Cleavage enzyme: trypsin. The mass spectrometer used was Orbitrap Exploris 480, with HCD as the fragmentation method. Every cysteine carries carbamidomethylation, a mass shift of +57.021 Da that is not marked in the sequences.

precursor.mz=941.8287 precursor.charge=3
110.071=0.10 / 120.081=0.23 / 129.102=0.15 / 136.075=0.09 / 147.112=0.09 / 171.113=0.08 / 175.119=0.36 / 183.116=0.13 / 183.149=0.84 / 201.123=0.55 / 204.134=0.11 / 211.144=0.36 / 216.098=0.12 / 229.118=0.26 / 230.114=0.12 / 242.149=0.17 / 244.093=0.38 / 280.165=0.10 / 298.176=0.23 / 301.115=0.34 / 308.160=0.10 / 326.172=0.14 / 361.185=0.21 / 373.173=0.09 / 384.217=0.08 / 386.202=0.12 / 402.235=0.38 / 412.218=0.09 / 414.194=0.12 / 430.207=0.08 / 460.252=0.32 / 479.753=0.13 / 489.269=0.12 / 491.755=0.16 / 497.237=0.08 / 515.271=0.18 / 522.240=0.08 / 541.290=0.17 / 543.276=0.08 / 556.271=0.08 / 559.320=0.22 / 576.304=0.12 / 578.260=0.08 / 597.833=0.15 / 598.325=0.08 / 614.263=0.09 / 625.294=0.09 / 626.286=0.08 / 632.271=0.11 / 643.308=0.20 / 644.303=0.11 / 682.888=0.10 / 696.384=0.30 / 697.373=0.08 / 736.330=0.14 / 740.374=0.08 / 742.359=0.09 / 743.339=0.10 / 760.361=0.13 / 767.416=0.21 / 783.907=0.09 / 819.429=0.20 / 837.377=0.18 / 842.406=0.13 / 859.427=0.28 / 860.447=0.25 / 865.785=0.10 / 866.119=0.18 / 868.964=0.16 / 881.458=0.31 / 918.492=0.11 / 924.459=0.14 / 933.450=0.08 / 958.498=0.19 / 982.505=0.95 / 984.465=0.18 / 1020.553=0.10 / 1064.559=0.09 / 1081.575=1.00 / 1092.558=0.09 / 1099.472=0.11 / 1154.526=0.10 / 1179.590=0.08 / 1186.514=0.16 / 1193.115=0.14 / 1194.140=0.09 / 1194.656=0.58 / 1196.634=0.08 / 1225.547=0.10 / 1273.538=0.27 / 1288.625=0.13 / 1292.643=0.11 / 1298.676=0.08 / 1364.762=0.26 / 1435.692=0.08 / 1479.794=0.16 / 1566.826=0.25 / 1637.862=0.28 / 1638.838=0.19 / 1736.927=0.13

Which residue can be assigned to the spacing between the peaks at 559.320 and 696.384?
The interval measures 137.064 and matches histidine (H), residue mass 137.059.

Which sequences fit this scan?
1) EVPISNGSGFVVASDGLIVTNAHVVADR (firm)

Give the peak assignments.
110.071 (immonium H), 120.081 (immonium F), 171.113 (internal VA), 175.119 (y1), 183.149 (internal PI-CO), 201.123 (a2), 211.144 (internal PI), 216.098 (internal TN), 229.118 (b2), 280.165 (y5++), 298.176 (a3), 308.160 (b3-H2O), 326.172 (b3), 361.185 (y3), 373.173 (internal VASD), 384.217 (y7++), 386.202 (internal VTNA), 412.218 (internal PISN), 460.252 (y4), 491.755 (y9++), 541.290 (y10++), 556.271 (internal PISNGS), 559.320 (y5), 597.833 (y11++), 682.888 (y13++), 696.384 (y6), 767.416 (y7), 783.907 (y15++), 819.429 (y16++), 860.447 (y17-NH3++), 865.785 (y26+++), 866.119 (y26+++ isotope), 868.964 (y17++), 881.458 (y8), 918.492 (y18++), 982.505 (y9), 1020.553 (y20++), 1064.559 (y10-NH3), 1081.575 (y10), 1193.115 (y24++), 1194.656 (y11), 1364.762 (y13), 1479.794 (y14), 1566.826 (y15), 1637.862 (y16), 1736.927 (y17)